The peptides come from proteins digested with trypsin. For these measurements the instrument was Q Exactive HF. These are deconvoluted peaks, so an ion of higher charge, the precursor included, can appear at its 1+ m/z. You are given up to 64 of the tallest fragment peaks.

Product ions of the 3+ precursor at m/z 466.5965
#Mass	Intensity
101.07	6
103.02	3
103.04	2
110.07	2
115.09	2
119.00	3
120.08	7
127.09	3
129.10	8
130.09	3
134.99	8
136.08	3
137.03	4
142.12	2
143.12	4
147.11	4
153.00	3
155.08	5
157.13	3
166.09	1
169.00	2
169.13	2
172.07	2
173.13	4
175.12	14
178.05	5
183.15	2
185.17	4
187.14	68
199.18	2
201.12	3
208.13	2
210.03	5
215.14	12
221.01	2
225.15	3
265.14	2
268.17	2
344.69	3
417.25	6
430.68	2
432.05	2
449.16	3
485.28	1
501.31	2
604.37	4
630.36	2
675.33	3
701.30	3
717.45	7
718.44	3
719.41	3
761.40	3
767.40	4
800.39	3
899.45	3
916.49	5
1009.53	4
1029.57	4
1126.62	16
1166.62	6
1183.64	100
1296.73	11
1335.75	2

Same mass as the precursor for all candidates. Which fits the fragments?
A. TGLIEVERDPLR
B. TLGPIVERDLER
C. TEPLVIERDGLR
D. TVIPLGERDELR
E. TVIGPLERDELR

B, i.e. TLGPIVERDLER. Count the b and y ions that match: 3 for A, 9 for B, 2 for C, 5 for D and 5 for E.

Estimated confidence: 0.99
Annotated peaks: y10 = 1183.64 | a2 = 187.14 | y9 = 1126.62 | y1 = 175.12 | b2 = 215.14 | y11 = 1296.73 | y10-NH3 = 1166.62 | y3 = 417.25 | y7 = 916.49 | int. GP = 155.08 | y8 = 1029.57 | int. GP-CO = 127.09 | y7-NH3 = 899.45 | y6-NH3 = 800.39 | y5++ = 344.69 | int. LGP = 268.17